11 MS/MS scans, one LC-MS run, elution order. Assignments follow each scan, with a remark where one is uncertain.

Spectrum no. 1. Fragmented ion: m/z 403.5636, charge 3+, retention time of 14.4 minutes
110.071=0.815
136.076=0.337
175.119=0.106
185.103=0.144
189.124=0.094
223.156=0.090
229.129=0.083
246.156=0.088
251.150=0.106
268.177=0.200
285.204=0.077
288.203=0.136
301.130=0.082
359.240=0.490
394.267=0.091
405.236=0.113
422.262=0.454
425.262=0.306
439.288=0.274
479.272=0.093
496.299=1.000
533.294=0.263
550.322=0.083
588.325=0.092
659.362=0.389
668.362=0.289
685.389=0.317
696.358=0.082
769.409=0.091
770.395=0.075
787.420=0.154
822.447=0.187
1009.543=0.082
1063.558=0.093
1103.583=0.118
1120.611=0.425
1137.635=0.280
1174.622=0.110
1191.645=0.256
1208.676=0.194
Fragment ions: {"y_2 +RA": 246.156, "y_3 +I": 359.240, "y_4 +H": 496.299, "y_5 +Y": 659.362, "y_6 +Q": 787.420, "b_2 +KR": 285.204, "b_3 +H": 422.262, "b_4 +Q": 550.322, "y_2-NH3": 229.129, "y_4-NH3": 479.272, "y_6-NH3": 770.395, "y_8-NH3": 1063.558, "b_2-NH3": 268.177, "b_3-NH3": 405.236, "b_4-NH3": 533.294, "b_5-NH3": 696.358, "a_3": 394.267, "prec": 1208.676, "int(HI-CO)": 223.156, "int(HI)": 251.150, "int(YH)": 301.130, "immonium H": 110.071, "immonium Y": 136.076}
Match: KRHQYHIRA
ID confidence: firm, 99%
Also possible: nothing close
Taxon: Homo sapiens

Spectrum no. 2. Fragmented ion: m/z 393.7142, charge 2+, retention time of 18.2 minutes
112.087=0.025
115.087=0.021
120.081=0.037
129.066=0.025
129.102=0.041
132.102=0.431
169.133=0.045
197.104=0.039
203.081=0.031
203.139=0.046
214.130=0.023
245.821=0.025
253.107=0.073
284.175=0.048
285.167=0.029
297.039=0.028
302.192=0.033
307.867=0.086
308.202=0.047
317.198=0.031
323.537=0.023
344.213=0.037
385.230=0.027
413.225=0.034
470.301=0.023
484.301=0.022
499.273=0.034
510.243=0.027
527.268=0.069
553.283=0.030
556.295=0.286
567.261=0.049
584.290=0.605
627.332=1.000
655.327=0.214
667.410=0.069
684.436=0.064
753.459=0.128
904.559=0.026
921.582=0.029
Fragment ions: {"y_1 +L": 132.102, "y_2 +A": 203.139, "b_2 +GR": 214.130, "b_3 +A": 285.167, "b_4 +Q": 413.225, "b_6 +GG": 527.268, "b_7 +G": 584.290, "b_8 +A": 655.327, "b_2-NH3": 197.104, "b_6-NH3": 510.243, "b_7-NH3": 567.261, "a_4": 385.230, "a_6": 499.273, "a_7": 556.295, "a_8": 627.332, "immonium R-NH3": 112.087}
Match: GRAQGGGAL
ID confidence: firm, 98%
Also possible: nothing close
Taxon: Homo sapiens

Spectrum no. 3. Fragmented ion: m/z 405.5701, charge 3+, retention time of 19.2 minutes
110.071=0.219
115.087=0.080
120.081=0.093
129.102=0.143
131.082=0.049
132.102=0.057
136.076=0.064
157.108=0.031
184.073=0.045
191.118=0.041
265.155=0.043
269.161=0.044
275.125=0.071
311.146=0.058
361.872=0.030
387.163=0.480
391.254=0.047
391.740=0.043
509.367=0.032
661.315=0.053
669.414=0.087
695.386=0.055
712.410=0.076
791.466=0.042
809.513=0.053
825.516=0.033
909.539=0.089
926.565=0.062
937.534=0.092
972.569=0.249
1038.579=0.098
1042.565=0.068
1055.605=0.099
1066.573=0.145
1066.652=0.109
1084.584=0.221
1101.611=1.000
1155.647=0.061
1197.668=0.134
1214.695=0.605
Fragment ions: {"y_1 +I": 132.102, "y_5": 661.315, "b_2²⁺ +RR": 157.108, "b_5 +KLD": 669.414, "b_6 +R": 825.516, "b_7-NH3": 937.534, "b_8-NH3": 1066.573, "prec": 1214.695}
Match: RRKLDREEI
ID confidence: good, 90%
Also possible: nothing close

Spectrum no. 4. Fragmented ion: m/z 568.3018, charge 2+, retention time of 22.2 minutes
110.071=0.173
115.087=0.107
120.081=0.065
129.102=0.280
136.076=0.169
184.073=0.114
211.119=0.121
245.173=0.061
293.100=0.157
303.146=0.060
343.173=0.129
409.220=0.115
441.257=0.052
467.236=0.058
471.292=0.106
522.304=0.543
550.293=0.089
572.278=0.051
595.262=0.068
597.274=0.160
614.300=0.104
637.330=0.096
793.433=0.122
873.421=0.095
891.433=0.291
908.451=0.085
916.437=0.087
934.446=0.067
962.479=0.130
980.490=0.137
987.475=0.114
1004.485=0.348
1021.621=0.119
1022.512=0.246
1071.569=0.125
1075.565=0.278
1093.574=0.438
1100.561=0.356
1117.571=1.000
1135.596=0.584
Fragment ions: {"y_4": 522.304, "y_5 +D": 637.330, "y_6 +R": 793.433, "y_7 +D": 908.451, "b_3 +ARD": 343.173, "b_5 +RD": 614.300, "b_7²⁺ +YR": 467.236, "y_7-NH3": 891.433, "b_2-NH3": 211.119, "b_5-NH3": 597.274, "b_7-NH3": 916.437, "b_8-NH3": 987.475, "prec": 1135.596, "immonium Y": 136.076}
Match: ARDRDYRAL
ID confidence: firm, 99%
Also possible: nothing close
Taxon: Homo sapiens

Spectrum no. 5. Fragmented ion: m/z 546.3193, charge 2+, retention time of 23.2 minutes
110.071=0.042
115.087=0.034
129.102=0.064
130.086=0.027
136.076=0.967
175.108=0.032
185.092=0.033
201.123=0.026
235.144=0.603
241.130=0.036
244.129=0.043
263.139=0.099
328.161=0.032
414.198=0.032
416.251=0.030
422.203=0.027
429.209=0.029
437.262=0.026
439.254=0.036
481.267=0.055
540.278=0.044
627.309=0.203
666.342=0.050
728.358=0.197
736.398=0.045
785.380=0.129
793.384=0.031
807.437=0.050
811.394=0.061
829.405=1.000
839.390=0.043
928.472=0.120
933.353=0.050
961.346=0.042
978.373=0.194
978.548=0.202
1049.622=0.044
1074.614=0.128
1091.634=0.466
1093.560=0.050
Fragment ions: {"y_6": 736.398, "y_7 +A": 807.437, "prec": 1091.634, "immonium Y": 136.076}
Match: KRAPSYRTL
ID confidence: good, 90%
Also possible: nothing close
Taxon: Homo sapiens

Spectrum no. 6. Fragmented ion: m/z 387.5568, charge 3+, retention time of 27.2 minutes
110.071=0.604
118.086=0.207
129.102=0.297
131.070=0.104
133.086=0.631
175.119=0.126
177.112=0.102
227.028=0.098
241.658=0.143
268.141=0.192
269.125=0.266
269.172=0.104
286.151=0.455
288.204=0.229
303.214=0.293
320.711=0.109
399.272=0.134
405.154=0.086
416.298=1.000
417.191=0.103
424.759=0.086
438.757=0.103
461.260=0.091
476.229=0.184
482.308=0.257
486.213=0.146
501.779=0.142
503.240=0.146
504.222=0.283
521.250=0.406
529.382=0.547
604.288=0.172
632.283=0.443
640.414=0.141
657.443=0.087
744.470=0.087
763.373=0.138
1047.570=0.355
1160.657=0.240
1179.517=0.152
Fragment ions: {"y_2 +RL": 288.204, "y_3 +K": 416.298, "y_4 +I": 529.382, "y_5 +Q": 657.443, "y_6 +S": 744.470, "b_2 +ER": 286.151, "b_3 +M": 417.191, "b_4 +S": 504.222, "b_5 +Q": 632.283, "y_3-NH3": 399.272, "y_5-NH3": 640.414, "y_5-NH3²⁺": 320.711, "b_2-H2O": 268.141, "b_2-NH3": 269.125, "b_4-H2O": 486.213, "a_4": 476.229, "a_5": 604.288, "prec": 1160.657, "int(RMSQ)": 503.240}
Match: ERMSQIKRL
ID confidence: firm, 99%
Also possible: nothing close
Taxon: Homo sapiens

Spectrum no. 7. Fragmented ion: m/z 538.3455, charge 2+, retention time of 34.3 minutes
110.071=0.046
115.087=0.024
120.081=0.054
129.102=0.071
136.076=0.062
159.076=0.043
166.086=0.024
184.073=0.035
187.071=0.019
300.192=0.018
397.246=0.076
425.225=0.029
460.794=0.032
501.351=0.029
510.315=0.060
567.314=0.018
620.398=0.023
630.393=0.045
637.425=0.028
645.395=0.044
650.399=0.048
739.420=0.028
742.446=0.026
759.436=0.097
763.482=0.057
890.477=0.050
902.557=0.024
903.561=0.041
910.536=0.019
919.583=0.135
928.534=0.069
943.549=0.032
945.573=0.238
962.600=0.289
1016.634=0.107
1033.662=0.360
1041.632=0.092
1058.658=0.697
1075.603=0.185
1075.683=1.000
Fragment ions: {"y_3 +PAI": 300.192, "y_4 +P": 397.246, "y_6 +PR": 650.399, "y_7 +L": 763.482, "y_8 +R": 919.583, "y_8-NH3": 902.557, "prec": 1075.683}
Match: RRLPRPPAI
ID confidence: good, 90%
Also possible: nothing close
Taxon: Homo sapiens

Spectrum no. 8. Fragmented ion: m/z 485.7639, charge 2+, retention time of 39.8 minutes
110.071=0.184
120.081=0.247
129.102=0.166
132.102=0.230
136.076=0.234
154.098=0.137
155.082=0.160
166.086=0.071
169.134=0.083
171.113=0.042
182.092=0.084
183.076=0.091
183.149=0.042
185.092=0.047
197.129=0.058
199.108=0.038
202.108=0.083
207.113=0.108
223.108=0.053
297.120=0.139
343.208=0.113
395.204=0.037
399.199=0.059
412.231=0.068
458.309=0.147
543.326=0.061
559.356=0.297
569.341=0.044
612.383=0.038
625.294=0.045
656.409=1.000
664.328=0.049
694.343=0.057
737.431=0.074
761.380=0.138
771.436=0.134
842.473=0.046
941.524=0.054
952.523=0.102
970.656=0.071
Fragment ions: {"y_1 +L": 132.102, "b_6-H2O": 625.294}
Match: IAQNESPVL
ID confidence: tentative, 60%
Also possible: nothing close

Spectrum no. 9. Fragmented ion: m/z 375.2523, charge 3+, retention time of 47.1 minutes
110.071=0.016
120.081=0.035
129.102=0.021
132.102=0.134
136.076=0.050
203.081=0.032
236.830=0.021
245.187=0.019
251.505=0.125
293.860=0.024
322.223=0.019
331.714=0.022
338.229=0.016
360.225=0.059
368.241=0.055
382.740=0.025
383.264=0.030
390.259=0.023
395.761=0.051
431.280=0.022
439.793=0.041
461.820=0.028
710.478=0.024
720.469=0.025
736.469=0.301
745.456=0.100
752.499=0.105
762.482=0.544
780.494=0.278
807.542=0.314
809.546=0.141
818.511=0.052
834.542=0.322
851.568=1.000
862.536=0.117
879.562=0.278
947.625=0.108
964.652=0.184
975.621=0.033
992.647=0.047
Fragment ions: {"y_1 +L": 132.102, "y_2 +L": 245.187, "b_6": 780.494, "b_7 +V": 879.562, "b_8 +L": 992.647, "b_5-NH3²⁺": 331.714, "b_6-H2O": 762.482, "b_7-NH3": 862.536, "b_7-H2O²⁺": 431.280, "b_8-NH3": 975.621, "a_6": 752.499, "a_7": 851.568, "a_8": 964.652}
Match: RRRLPTVLL
ID confidence: good, 90%
Also possible: nothing close
Taxon: Homo sapiens

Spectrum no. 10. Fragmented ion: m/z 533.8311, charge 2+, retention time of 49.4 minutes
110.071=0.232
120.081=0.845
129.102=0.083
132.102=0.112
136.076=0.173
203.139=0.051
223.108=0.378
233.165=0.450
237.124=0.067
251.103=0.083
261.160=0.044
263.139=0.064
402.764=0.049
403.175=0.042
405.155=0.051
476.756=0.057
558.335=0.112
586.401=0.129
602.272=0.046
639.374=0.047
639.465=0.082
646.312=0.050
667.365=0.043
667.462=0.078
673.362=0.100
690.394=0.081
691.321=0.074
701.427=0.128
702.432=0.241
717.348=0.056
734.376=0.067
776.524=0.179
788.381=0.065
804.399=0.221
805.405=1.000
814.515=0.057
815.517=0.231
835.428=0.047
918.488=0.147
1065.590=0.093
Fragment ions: {"y_1 +L": 132.102, "y_2 +M": 263.139, "b_6": 667.462, "b_7²⁺ +H": 402.764, "a_6": 639.465, "immonium H": 110.071}
Match: KRVGLIHML
ID confidence: good, 90%
Also possible: nothing close
Taxon: Homo sapiens

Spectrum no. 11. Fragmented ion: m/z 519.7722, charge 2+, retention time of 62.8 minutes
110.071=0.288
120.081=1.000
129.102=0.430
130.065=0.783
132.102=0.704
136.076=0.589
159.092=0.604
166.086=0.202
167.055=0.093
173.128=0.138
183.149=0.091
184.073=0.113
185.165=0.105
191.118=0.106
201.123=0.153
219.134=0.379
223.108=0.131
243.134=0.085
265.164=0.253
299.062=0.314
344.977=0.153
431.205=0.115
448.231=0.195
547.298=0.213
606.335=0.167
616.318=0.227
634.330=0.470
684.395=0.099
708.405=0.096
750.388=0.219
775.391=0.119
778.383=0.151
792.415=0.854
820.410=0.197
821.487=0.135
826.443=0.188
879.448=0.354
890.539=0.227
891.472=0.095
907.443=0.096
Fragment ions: {"y_1 +L": 132.102, "y_2 +S": 219.134, "b_3 +RYQ": 448.231, "b_4 +V": 547.298, "b_5 +S": 634.330, "b_6 +W": 820.410, "b_7 +S": 907.443, "y_2-H2O": 201.123, "b_3-NH3": 431.205, "b_5-H2O": 616.318, "a_5": 606.335, "a_6": 792.415, "a_7": 879.448, "immonium Y": 136.076, "immonium W": 159.092}
Match: RYQVSWSL
ID confidence: firm, 99%
Also possible: nothing close
Taxon: Homo sapiens

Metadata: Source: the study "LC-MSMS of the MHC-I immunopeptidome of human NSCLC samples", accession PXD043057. Organism: Homo sapiens. Recorded for this sample: material: lung tumor tissue; clinical group: non-small cell lung carcinoma; extract: MHC class I immunoprecipitation (W6/32), eluted peptides. These peptides were analyzed without prior protease digestion. Measurements were performed with orbitrap as the instrument.